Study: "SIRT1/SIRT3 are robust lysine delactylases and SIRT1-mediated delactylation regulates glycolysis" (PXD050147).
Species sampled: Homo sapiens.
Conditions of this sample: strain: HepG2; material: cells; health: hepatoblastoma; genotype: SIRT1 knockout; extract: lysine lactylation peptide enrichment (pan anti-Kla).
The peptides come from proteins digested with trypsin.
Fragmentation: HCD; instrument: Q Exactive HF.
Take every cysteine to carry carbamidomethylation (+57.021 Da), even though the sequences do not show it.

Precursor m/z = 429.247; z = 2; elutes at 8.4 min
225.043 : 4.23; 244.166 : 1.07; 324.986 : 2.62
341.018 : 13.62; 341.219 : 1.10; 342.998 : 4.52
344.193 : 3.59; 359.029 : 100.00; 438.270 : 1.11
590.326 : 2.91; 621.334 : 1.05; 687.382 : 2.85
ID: AVPSQK(+72.02)R - outside chance, 35%
Peak annotations: [(344.193, "y5++"), (590.326, "y4+"), (687.382, "y5+")]